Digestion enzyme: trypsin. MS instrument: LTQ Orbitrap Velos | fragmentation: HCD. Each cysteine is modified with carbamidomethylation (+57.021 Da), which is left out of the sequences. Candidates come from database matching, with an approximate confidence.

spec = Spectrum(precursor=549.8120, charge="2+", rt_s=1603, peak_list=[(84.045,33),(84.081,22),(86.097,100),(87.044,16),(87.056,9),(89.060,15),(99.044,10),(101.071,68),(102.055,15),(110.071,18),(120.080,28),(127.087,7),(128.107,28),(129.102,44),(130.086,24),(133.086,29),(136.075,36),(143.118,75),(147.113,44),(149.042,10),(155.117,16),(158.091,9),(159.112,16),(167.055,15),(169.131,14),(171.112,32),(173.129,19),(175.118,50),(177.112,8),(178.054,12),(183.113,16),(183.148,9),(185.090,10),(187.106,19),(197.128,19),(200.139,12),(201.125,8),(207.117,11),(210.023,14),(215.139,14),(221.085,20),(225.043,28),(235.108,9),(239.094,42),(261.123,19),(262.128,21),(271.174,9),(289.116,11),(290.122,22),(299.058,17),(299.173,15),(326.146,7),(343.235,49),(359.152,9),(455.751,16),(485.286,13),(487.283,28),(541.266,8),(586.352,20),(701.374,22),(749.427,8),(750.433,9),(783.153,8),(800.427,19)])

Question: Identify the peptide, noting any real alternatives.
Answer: GLQVDVGSPVK - 0.99

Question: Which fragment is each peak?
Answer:
| m/z | ion |
|---|---|
| 84.045 | Imm-Q-NH3 |
| 84.081 | Imm-K-NH3 |
| 86.097 | Imm-L/I |
| 101.071 | Imm-Q |
| 129.102 | y1-H2O |
| 130.086 | y1-NH3 |
| 143.118 | a2 |
| 147.113 | y1 |
| 171.112 | b2 |
| 271.174 | a3 |
| 299.173 | b3 |
| 343.235 | y3 |
| 359.152 | int. DVGS |
| 455.751 | y9-H2O++ |
| 487.283 | y5 |
| 586.352 | y6 |
| 701.374 | y7 |
| 800.427 | y8 |

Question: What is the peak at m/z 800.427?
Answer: The peak at m/z 800.427 is the ion y8, which here means the last 8 residues (VDVGSPVK), charge 1+.

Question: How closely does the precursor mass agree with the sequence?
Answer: +1.2 ppm, based on a calculated m/z of 549.8113.